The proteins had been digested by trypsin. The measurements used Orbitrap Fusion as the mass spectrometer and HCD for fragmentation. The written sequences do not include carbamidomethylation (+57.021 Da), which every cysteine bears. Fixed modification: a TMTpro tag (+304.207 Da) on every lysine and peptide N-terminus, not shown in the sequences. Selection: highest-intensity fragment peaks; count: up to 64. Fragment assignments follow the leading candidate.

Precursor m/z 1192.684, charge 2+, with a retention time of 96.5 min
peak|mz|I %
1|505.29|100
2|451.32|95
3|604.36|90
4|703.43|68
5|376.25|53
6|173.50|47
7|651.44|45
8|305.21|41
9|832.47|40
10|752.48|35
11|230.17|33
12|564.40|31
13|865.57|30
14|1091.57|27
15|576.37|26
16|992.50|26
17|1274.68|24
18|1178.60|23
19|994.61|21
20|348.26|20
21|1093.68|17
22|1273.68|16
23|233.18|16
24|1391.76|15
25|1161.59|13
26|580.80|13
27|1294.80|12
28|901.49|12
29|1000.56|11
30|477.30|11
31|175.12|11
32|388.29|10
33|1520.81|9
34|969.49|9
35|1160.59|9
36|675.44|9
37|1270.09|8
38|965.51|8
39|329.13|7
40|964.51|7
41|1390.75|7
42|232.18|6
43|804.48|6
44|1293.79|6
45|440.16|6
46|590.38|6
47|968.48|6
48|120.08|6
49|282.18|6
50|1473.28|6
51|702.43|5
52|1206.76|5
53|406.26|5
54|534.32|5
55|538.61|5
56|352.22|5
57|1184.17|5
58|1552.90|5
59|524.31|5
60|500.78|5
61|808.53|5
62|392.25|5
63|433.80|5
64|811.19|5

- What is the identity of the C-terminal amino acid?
  K = lysine.

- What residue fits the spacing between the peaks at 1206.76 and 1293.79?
  They sit 87.03 apart, and that matches serine (S) (residue mass 87.03).

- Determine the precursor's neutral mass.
  2383.353 Da; that is (m/z − 1.00728) times 2.

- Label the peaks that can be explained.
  {"tag ion": 305.21, "a1": 348.26, "b1": 376.25, "y1": 451.32, "a2": 477.30, "b2": 505.29, "y2": 564.40, "a3": 576.37, "b3": 604.36, "y3": 651.44, "a4": 675.44, "b4": 703.43, "y4": 752.48, "a5": 804.48, "b5": 832.47, "y5": 865.57, "a6": 964.51, "a6 isotope": 965.51, "b6": 992.50, "y6": 994.61, "b7": 1091.57, "y7": 1093.68, "b8-H2O": 1160.59, "b8": 1178.60, "precursor-NH3^2+": 1184.17, "y8": 1206.76, "b9-H2O": 1273.68, "b9-H2O isotope": 1274.68, "y9": 1293.79, "b10": 1390.75, "y11": 1552.90}

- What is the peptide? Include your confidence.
  AEVVECVSLVELTSLK (99%)

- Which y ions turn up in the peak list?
  y1, y2, y3, y4, y5, y6, y7, y8, y9 and y11.

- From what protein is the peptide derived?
  Adenine phosphoribosyltransferase (Aprt, P36972), residues 148 to 163; it is shared, with other genes numbering 1.

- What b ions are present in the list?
  b1, b2, b3, b4, b5, b6, b7, b8 and b10.

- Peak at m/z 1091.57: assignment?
  At m/z 1091.57 the ion is b7, which denotes the first 7 residues (AEVVECV), charge 1+.